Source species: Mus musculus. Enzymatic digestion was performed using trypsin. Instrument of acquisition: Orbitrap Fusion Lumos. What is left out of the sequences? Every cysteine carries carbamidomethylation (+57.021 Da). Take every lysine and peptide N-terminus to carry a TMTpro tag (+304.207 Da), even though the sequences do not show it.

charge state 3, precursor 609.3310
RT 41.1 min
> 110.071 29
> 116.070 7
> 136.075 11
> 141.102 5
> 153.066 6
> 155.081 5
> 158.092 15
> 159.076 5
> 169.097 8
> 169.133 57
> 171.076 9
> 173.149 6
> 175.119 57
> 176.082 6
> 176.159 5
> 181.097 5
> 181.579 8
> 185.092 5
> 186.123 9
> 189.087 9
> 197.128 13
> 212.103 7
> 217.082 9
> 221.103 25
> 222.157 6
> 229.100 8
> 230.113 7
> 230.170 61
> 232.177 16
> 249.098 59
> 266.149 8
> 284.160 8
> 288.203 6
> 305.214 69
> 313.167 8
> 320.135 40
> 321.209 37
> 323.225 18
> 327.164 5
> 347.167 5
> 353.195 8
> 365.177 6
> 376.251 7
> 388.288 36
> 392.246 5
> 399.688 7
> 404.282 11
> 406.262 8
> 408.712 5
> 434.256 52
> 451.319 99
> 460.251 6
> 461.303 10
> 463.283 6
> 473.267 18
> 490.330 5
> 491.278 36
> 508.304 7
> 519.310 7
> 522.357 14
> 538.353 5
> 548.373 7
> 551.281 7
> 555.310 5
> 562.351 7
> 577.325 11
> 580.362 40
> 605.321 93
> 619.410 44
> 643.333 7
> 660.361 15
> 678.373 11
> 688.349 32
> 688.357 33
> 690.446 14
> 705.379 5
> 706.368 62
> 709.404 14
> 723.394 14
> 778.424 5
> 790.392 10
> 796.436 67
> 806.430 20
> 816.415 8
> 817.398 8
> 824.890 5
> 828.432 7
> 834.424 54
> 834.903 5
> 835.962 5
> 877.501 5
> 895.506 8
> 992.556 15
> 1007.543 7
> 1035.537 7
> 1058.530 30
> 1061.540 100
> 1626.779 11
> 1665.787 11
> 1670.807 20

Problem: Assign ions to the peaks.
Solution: 451.32 = y1 +K | 580.36 = y2 +E | 709.40 = y3 +E | 796.44 = y4 +S | 895.51 = y5 +V | 992.56 = y6 +P | 434.26 = b1 +E | 491.28 = b2 +G | 605.32 = b3 +N | 706.37 = b4 +T | 834.42 = b5 +Q | 562.35 = y2-H2O | 778.42 = y4-H2O | 877.50 = y5-H2O | 473.27 = b2-H2O | 688.36 = b4-H2O | 816.42 = b5-H2O | 817.40 = b5-NH3 | 406.26 = a1 | 463.28 = a2 | 577.33 = a3 | 678.37 = a4 | 806.43 = a5 | 266.15 = int PVS-H2O | 284.16 = int PVS | 327.16 = int TQP | 305.21 = cleaved tag

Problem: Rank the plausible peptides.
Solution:
* EGNTQPVSEEK: very strong